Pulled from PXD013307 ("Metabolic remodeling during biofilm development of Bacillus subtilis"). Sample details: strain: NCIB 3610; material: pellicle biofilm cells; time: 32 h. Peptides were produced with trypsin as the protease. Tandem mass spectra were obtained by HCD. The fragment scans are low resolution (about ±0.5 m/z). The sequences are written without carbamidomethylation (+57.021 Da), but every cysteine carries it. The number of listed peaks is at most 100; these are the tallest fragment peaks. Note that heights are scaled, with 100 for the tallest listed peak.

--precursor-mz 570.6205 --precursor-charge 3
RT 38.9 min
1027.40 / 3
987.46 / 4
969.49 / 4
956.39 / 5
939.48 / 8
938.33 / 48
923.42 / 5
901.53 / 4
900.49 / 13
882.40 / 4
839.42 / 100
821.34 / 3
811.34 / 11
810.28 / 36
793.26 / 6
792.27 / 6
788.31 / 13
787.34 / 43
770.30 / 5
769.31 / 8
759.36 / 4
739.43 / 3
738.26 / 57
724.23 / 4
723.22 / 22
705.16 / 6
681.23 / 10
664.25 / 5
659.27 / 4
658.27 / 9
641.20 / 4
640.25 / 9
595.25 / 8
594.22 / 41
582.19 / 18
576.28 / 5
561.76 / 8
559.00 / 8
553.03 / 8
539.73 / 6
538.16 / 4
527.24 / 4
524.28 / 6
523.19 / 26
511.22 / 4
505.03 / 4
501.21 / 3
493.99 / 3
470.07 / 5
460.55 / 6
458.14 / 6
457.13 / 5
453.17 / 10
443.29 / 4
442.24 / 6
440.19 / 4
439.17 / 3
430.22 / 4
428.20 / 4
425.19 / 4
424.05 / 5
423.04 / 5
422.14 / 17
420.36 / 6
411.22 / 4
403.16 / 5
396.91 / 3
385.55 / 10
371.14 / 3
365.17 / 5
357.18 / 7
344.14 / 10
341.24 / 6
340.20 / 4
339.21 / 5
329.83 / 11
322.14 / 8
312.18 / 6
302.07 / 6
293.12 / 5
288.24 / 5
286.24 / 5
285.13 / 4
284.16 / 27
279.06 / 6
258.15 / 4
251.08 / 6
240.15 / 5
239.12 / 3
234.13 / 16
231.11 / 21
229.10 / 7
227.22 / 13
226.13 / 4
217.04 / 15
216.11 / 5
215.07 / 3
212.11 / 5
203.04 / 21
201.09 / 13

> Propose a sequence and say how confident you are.
KPMTLSELSEATGMSK [near certain]

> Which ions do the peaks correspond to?
216.11 = y2-H2O, 217.04 = y2-NH3, 226.13 = b2, 234.13 = y2, 329.83 = b6^2, 357.18 = b3, 365.17 = y3, 422.14 = y4, 423.04 = y4 iso1, 440.19 = b4-H2O, 453.17 = y9-H2O^2, 458.14 = b4, 523.19 = y5, 524.28 = y5 iso1, 594.22 = y6, 595.25 = y6 iso1, 640.25 = b6-H2O, 641.20 = b6-H2O iso1, 658.27 = b6, 659.27 = b6 iso1, 723.22 = y7, 724.23 = y7 iso1, 769.31 = b7-H2O, 787.34 = b7, 788.31 = b7 iso1, 810.28 = y8, 811.34 = y8 iso1, 900.49 = b8, 901.53 = b8 iso1, 923.42 = y9, 987.46 = b9

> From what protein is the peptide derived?
HTH-type transcriptional repressor OpcR (opcR, O34709), residues 45 to 60.

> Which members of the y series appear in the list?
y2, y3, y4, y5, y6, y7, y8 and y9.